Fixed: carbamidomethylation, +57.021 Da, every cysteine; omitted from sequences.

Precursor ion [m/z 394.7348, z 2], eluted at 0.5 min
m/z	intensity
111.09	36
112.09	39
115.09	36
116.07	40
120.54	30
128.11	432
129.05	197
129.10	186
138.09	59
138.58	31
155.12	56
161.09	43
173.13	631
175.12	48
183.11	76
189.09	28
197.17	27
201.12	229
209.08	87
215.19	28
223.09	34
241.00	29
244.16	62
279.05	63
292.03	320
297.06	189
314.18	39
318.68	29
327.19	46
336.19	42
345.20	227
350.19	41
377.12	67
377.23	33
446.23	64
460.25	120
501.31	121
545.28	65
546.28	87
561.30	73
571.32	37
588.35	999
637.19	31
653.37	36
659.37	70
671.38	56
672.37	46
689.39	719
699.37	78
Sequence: VTSTRPK
Probability correct: 85%
Elemental formula: C33H61N11O11
Monoisotopic mass: 787.4552 Da
Share of listed intensity explained: 59%
Bonds covered: 4 of 6
Observed mass: 787.455 Da
Residues the ladder does not order: T4-R5, P6-K7
Peak assignments: imm R-NH3 112.09, y1-H2O 129.10, internal TS-CO 161.09, a2 173.13, b2-H2O 183.11, internal TS 189.09, b2 201.12, y2 244.16, y6-H2O²⁺ 336.19, y6²⁺ 345.20, internal TSTR 446.23, y4 501.31, y5-NH3 571.32, y5 588.35, y6-H2O 671.38, y6-NH3 672.37, y6 689.39

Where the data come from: The sample analysed here came from Salmo salar. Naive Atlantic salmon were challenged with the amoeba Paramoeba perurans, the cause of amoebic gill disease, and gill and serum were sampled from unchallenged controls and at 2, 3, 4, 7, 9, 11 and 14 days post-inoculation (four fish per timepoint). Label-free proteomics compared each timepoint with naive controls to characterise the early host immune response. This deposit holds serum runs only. The sample: material: blood serum. Enzyme: trypsin. For these measurements the instrument was Q Exactive and fragmentation was done by HCD.